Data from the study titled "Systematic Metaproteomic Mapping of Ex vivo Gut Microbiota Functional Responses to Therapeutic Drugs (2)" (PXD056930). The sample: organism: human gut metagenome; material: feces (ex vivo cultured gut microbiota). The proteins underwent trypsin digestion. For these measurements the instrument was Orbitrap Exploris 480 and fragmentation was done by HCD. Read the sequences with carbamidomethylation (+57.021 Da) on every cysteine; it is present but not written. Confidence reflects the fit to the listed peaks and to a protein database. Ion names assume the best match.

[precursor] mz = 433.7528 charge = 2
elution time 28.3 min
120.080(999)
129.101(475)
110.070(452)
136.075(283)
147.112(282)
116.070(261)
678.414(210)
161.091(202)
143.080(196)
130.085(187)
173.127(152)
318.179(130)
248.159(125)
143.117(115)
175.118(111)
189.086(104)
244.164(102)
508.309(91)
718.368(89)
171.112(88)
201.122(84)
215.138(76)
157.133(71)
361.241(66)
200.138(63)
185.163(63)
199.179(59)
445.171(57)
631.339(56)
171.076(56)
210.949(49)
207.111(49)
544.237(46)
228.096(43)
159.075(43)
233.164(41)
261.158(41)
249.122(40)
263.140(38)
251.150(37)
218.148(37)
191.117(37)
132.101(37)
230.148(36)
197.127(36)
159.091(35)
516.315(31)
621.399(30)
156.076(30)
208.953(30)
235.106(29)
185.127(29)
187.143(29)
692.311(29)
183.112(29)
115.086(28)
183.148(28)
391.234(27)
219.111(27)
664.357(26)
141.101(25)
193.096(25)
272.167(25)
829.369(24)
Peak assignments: 120.080 = F immonium, 129.101 = y1-H2O, 130.085 = y1-NH3, 147.112 = y1, 161.091 = a2, 171.076 = b2-H2O, 189.086 = b2, 228.096 = b3-H2O, 230.148 = y2-H2O, 248.159 = y2, 318.179 = internal-GLF, 361.241 = y3, 508.309 = y4, 621.399 = y5, 678.414 = y6
Peptide matches:
1. STGLFLTK	good
2. STGIFLTK	speculative
These differ only by I and L, which have the same mass.
Modified residues: none
Elemental formula: C40H67N9O12
Precursor neutral mass: 865.491 Da
Residues the ladder does not order: S1-T2